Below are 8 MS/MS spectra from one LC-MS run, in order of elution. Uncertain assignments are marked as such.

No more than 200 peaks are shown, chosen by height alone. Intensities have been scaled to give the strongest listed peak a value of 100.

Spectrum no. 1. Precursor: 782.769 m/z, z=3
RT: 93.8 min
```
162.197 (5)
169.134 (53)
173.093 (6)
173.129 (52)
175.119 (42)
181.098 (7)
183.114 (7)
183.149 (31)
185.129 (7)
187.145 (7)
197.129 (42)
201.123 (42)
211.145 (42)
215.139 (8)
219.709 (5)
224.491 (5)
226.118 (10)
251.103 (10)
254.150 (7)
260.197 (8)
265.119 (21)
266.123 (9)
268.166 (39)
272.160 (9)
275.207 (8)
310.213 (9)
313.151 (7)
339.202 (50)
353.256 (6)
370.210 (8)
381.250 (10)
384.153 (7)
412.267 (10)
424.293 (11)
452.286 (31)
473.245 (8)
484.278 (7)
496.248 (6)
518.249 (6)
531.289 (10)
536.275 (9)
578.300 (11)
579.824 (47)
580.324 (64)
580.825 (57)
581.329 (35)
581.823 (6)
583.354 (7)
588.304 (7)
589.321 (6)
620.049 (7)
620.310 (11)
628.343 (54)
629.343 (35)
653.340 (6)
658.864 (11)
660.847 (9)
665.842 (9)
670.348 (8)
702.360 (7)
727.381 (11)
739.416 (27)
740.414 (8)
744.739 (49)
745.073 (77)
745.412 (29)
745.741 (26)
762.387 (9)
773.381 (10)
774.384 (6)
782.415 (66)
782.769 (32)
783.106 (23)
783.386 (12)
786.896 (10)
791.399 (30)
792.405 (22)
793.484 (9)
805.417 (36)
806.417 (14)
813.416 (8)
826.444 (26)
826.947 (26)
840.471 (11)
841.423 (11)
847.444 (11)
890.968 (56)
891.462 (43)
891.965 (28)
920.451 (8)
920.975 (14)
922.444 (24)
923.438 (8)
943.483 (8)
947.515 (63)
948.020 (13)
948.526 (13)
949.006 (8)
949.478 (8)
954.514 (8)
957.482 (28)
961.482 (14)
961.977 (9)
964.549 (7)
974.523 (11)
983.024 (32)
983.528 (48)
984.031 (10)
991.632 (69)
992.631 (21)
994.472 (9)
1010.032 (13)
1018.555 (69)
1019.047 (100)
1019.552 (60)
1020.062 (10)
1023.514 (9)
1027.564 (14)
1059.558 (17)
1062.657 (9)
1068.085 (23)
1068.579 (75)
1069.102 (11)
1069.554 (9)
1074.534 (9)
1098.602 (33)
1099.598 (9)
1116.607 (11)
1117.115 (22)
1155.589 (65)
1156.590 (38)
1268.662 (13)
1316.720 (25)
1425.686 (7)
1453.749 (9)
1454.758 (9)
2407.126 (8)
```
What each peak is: 275.207 = y2; 412.267 = y3; 739.416 = y7; 370.210 = y7++; 840.471 = y8; 954.514 = y9; 1155.589 = y11; 578.300 = y11++; 1268.662 = y12; 670.348 = y13++; 1453.749 = y14; 727.381 = y14++; 826.444 = y16++; 890.968 = y17++; 947.515 = y18++; 983.024 = y19++; 1018.555 = y20++; 1068.085 = y21++; 1116.607 = y22++; 744.739 = y22+++; 211.145 = b2; 310.213 = b3; 381.250 = b4; 452.286 = b5; 793.484 = b8; 974.523 = y19-NH3++; 1010.032 = y20-NH3++; 1059.558 = y21-NH3++; 183.149 = a2; 353.256 = a4; 424.293 = a5; 254.150 = internal AIS-H2O; 268.166 = internal PVA; 272.160 = internal AIS; 339.202 = internal PVAA; 581.329 = internal PVAAIE; 740.414 = y7 isotope; 745.073 = y22+++ isotope; 745.412 = y22+++ 2nd isotope; 745.741 = y22+++ 3rd isotope; 826.947 = y16++ isotope; 891.462 = y17++ isotope; 891.965 = y17++ 2nd isotope; 948.020 = y18++ isotope; 948.526 = y18++ 2nd isotope; 983.528 = y19++ isotope; 984.031 = y19++ 2nd isotope; 1068.579 = y21++ isotope; 1117.115 = y22++ isotope; 1156.590 = y11 isotope; 1454.758 = y14 isotope
Sequences that fit:
1) IPVAAIEVVNAISNNTGGNVHKK selected as M+1 - 99%

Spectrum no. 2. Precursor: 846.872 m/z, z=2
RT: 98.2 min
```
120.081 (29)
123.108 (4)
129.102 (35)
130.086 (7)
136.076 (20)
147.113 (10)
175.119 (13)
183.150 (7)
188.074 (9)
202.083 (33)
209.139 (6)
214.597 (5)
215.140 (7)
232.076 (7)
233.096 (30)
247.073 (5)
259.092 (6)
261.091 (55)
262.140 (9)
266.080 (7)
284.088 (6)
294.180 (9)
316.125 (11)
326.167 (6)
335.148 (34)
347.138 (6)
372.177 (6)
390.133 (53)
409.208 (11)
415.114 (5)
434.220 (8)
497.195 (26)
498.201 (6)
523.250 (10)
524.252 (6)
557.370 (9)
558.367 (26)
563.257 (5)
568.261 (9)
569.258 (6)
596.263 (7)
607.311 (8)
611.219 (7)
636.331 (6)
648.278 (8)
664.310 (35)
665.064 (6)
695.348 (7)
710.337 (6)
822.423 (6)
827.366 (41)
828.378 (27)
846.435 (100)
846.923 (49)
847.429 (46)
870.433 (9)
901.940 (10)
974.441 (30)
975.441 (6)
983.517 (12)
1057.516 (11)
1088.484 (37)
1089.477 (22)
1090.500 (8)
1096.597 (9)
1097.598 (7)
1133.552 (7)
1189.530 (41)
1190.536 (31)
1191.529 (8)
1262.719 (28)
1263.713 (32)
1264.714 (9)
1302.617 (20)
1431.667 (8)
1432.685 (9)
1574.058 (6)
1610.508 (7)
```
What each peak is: 175.119 = y1; 335.148 = y2; 434.220 = y3; 563.257 = y4; 664.310 = y5; 827.366 = y6; 974.441 = y7; 1088.484 = y8; 1189.530 = y9; 1302.617 = y10; 1431.667 = y11; 261.091 = b2; 390.133 = b3; 233.096 = a2; 215.140 = internal LT; 259.092 = internal EE; 372.177 = internal EEL; 120.081 = Imm-F; 136.076 = Imm-Y; 975.441 = y7 isotope; 1089.477 = y8 isotope; 1190.536 = y9 isotope; 1191.529 = y9 2nd isotope
Sequences that fit:
1) MEELTNFYTEVC(cam)R selected as M+1 - 99%

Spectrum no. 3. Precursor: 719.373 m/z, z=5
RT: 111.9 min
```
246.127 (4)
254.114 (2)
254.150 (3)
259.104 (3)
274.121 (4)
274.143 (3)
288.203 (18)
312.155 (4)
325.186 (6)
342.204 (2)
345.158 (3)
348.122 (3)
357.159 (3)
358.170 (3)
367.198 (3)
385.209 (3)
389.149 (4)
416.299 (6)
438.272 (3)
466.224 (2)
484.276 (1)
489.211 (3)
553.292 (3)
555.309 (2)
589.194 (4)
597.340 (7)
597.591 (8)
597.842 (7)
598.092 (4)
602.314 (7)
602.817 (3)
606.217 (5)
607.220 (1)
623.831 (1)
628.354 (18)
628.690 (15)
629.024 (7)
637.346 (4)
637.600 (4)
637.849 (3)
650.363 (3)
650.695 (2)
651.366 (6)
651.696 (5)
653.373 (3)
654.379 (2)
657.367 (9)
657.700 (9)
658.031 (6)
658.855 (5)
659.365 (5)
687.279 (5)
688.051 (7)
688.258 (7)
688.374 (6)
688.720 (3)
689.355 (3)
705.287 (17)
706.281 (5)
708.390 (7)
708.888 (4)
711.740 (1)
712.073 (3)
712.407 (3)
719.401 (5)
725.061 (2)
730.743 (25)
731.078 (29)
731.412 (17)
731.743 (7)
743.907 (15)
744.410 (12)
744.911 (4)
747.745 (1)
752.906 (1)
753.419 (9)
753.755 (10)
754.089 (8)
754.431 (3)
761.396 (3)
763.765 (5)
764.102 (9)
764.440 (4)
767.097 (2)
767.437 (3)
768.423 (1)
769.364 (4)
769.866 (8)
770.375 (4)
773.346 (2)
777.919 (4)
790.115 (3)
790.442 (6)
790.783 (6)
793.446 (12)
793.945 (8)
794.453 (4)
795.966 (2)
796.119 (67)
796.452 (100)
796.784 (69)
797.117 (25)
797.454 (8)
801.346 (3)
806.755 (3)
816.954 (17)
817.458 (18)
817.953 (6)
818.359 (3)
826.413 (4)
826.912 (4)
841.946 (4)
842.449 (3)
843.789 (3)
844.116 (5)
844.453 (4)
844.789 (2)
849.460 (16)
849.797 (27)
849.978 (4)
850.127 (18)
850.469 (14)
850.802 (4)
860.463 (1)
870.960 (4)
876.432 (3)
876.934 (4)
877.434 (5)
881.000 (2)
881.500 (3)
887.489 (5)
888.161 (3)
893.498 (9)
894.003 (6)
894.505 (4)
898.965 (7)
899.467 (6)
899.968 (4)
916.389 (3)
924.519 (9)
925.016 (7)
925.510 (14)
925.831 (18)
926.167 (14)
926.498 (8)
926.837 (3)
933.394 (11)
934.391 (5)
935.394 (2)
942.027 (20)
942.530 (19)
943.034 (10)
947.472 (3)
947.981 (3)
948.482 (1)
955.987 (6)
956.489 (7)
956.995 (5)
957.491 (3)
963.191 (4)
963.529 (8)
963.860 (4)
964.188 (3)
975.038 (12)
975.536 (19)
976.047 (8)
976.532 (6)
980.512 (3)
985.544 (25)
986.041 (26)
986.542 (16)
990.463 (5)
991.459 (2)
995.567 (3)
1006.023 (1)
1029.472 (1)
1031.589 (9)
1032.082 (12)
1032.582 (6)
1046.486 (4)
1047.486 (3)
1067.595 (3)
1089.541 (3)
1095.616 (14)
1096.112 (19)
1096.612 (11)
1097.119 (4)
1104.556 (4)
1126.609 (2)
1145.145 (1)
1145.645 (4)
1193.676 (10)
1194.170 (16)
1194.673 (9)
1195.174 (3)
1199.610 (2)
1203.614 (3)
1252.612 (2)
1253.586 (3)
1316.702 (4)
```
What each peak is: 416.299 = y3; 768.423 = y12++; 816.954 = y13++; 881.000 = y14++; 924.519 = y15++; 975.038 = y16++; 650.363 = y16+++; 1031.589 = y17++; 688.051 = y17+++; 711.740 = y18+++; 1095.616 = y19++; 730.743 = y19+++; 1145.145 = y20++; 763.765 = y20+++; 1193.676 = y21++; 796.119 = y21+++; 849.460 = y22+++; 925.510 = y24+++; 963.191 = y25+++; 348.122 = b3; 606.217 = b6; 705.287 = b7; 818.359 = b8; 933.394 = b9; 1046.486 = b10; 484.276 = y7-NH3++; 589.194 = b6-NH3; 687.279 = b7-H2O; 688.258 = b7-NH3; 801.346 = b8-NH3; 254.150 = internal PVG; 259.104 = internal SGN; 325.186 = internal PVGA; 342.204 = internal IDL; 357.159 = internal C(cam)PV; 358.170 = internal SGNV; 389.149 = internal DLC(cam); 438.272 = internal PVGAL; 607.220 = b6 isotope; 650.695 = y16+++ isotope; 712.073 = y18+++ isotope; 712.407 = y18+++ 2nd isotope; 731.078 = y19+++ isotope; 731.412 = y19+++ 2nd isotope; 731.743 = y19+++ 3rd isotope; 764.102 = y20+++ isotope; 764.440 = y20+++ 2nd isotope; 796.452 = y21+++ isotope; 796.784 = y21+++ 2nd isotope; 797.117 = y21+++ 3rd isotope; 817.458 = y13++ isotope; 817.953 = y13++ 2nd isotope; 849.797 = y22+++ isotope; 850.127 = y22+++ 2nd isotope; 850.469 = y22+++ 3rd isotope; 881.500 = y14++ isotope; 925.016 = y15++ isotope; 934.391 = b9 isotope; 935.394 = b9 2nd isotope; 963.529 = y25+++ isotope; 963.860 = y25+++ 2nd isotope; 964.188 = y25+++ 3rd isotope; 975.536 = y16++ isotope; 1032.082 = y17++ isotope; 1032.582 = y17++ 2nd isotope; 1047.486 = b10 isotope; 1096.112 = y19++ isotope; 1096.612 = y19++ 2nd isotope; 1097.119 = y19++ 3rd isotope; 1145.645 = y20++ isotope; 1194.170 = y21++ isotope; 1194.673 = y21++ 2nd isotope; 1195.174 = y21++ 3rd isotope
Sequences that fit:
1) SEMSGNVIDLC(cam)PVGALTSKPYAFVARPWELRK selected as M+1 - 90%

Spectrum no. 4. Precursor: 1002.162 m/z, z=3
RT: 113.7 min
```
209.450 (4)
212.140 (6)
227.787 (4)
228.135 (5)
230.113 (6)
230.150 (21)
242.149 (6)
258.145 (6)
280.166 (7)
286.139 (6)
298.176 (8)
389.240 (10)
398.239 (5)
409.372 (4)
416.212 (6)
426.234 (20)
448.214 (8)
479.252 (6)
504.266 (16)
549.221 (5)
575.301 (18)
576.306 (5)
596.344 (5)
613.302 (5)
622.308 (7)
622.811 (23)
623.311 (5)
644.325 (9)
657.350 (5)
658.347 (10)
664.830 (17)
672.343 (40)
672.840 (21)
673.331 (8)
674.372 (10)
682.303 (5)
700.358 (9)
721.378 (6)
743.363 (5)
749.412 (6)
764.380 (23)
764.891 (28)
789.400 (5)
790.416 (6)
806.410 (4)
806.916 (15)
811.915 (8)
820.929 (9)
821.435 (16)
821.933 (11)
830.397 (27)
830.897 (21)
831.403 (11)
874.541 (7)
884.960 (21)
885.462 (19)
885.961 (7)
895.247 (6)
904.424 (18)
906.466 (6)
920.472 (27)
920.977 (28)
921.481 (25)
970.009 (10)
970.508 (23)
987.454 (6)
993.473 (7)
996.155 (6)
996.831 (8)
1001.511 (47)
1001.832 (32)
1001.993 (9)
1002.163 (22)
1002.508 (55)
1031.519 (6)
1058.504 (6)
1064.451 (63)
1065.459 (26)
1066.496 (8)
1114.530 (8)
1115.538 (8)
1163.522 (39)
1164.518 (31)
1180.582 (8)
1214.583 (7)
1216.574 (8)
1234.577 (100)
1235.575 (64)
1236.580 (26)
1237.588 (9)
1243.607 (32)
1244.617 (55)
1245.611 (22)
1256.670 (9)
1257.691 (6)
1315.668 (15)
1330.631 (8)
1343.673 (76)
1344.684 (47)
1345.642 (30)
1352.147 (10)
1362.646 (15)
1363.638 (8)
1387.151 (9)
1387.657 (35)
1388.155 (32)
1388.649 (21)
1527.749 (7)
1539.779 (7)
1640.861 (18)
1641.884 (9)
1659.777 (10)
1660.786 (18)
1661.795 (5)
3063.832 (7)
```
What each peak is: 389.240 = y3; 504.266 = y4; 575.301 = y5; 674.372 = y6; 789.400 = y7; 904.424 = y8; 1064.451 = y9; 1163.522 = y10; 1234.577 = y11; 1362.646 = y12; 1659.777 = y15; 830.397 = y15++; 1387.151 = y25++; 230.150 = b2; 416.212 = b4; 644.325 = b6; 1244.617 = b11; 622.811 = b11++; 1343.673 = b12; 672.343 = b12++; 1527.749 = b14; 764.380 = b14++; 1640.861 = b15; 820.929 = b15++; 884.960 = b16++; 920.472 = b17++; 970.009 = b18++; 1214.583 = b22++; 258.145 = y2-H2O; 657.350 = y6-NH3; 1216.574 = y11-H2O; 993.473 = y18-NH3++; 212.140 = b2-H2O; 811.915 = b15-H2O++; 242.149 = internal IQ; 280.166 = internal PSI-H2O; 286.139 = internal DVA; 298.176 = internal PSI; 426.234 = internal PSIQ; 596.344 = internal PSIQAV; 576.306 = y5 isotope; 623.311 = b11++ isotope; 658.347 = y6-NH3 isotope; 672.840 = b12++ isotope; 821.435 = b15++ isotope; 821.933 = b15++ 2nd isotope; 830.897 = y15++ isotope; 831.403 = y15++ 2nd isotope; 885.462 = b16++ isotope; 885.961 = b16++ 2nd isotope; 920.977 = b17++ isotope; 921.481 = b17++ 2nd isotope; 970.508 = b18++ isotope; 1065.459 = y9 isotope; 1164.518 = y10 isotope; 1235.575 = y11 isotope; 1236.580 = y11 2nd isotope; 1237.588 = y11 3rd isotope; 1245.611 = b11 isotope; 1344.684 = b12 isotope; 1363.638 = y12 isotope; 1387.657 = y25++ isotope; 1388.155 = y25++ 2nd isotope; 1388.649 = y25++ 3rd isotope; 1660.786 = y15 isotope; 1661.795 = y15 2nd isotope
Sequences that fit:
1) TKADLDSLRDEVPSIQAVC(cam)DDVADIEK selected as M+2 - 99%

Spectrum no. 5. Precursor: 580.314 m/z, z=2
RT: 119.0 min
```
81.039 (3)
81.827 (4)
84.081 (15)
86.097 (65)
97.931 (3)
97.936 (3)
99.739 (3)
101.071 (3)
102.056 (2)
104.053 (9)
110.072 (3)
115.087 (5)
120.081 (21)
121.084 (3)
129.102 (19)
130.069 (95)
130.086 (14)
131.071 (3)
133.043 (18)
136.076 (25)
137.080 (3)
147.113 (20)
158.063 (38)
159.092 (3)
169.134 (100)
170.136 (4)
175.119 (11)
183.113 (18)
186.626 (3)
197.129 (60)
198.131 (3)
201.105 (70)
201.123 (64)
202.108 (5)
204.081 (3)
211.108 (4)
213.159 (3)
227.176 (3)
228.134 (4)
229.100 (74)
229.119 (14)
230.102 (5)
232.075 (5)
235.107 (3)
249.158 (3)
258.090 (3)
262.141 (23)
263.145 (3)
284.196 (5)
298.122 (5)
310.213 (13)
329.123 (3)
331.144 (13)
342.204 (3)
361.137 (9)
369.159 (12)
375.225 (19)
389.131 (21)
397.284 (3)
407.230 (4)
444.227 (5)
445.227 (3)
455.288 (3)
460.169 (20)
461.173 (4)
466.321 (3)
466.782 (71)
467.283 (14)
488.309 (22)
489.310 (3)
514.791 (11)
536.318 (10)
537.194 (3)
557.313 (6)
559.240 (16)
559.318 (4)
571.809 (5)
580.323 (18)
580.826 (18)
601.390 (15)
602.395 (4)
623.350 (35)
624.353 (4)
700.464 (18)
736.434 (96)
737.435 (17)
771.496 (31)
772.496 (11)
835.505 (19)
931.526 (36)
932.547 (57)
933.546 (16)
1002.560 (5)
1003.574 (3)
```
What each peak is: 147.113 = y1; 262.141 = y2; 375.225 = y3; 488.309 = y4; 601.390 = y5; 700.464 = y6; 771.496 = y7; 931.526 = y8; 1002.560 = y9; 158.063 = b1; 229.100 = b2; 389.131 = b3; 460.169 = b4; 559.240 = b5; 129.102 = y1-H2O; 130.086 = y1-NH3; 130.069 = a1; 201.105 = a2; 361.137 = a3; 571.809 = precursor-NH3++; 201.123 = internal LD-CO; 204.081 = internal AC(cam)-CO; 213.159 = internal VL; 227.176 = internal LL; 229.119 = internal LD; 232.075 = internal AC(cam); 284.196 = internal AVL; 331.144 = internal C(cam)AV; 342.204 = internal LLD; 397.284 = internal AVLL; 444.227 = internal C(cam)AVL; 455.288 = internal LLLD; 84.081 = Imm-K-NH3; 86.097 = Imm-L/I; 104.053 = Imm-M; 133.043 = Imm-C(cam); 131.071 = a1 isotope; 202.108 = a2 isotope; 230.102 = b2 isotope; 263.145 = y2 isotope; 445.227 = internal C(cam)AVL isotope; 461.173 = b4 isotope; 489.310 = y4 isotope; 602.395 = y5 isotope; 772.496 = y7 isotope
Sequences that fit:
1) (+26)-MAC(cam)AVLLLDK - 90%

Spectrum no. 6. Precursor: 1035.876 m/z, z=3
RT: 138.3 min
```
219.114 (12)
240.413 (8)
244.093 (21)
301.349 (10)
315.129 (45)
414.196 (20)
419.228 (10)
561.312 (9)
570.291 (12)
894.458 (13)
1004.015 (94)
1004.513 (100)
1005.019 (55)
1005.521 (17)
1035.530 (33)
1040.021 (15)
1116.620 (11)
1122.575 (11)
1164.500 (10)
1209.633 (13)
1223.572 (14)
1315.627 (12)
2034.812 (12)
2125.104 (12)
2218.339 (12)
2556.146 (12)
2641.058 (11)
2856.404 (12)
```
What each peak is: 1122.575 = y11; 1209.633 = y12; 1004.015 = y19++; 244.093 = b2; 315.129 = b3; 414.196 = b4; 894.458 = y9-H2O; 570.291 = internal PPDFI; 1004.513 = y19++ isotope; 1005.019 = y19++ 2nd isotope; 1005.521 = y19++ 3rd isotope
Sequences that fit:
1) DQAVILSDAIAPPDFILDSPIGLSNGEAHK selected as M+2 - 60%

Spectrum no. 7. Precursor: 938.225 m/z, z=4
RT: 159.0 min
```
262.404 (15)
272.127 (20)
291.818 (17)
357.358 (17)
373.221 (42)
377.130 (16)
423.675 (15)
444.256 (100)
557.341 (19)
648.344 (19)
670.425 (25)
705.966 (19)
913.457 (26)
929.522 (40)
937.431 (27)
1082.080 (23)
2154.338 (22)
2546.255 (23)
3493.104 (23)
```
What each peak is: 373.221 = y3; 444.256 = y4; 557.341 = y5; 670.425 = y6; 929.522 = y9
Sequences that fit:
1) VIEAAGLEFSC(cam)PAPFPTTQGVQSMTSLGMALLAPTR selected as M+1 - 60%

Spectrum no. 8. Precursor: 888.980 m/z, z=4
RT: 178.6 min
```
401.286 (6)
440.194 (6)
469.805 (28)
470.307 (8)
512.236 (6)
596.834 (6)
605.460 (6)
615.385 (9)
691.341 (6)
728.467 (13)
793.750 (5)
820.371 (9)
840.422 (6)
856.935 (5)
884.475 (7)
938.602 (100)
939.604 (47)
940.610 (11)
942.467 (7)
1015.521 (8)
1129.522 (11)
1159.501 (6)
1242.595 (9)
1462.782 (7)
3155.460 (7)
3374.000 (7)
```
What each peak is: 401.286 = y3; 615.385 = y5; 728.467 = y6; 938.602 = y8; 469.805 = y8++; 942.467 = b9; 440.194 = b4-H2O; 470.307 = y8++ isotope; 939.604 = y8 isotope; 940.610 = y8 2nd isotope
Sequences that fit:
1) EAAWAISNVTAGTAQQIQAVMDSGLVPLIVDILR selected as M+2 - 60%

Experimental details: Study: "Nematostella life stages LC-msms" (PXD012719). Material from Nematostella vectensis was analysed. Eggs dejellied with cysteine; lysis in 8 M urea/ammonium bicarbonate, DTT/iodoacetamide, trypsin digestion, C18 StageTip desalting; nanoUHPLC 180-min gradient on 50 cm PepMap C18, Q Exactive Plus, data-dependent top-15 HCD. Digestion: trypsin. Fragmentation | HCD.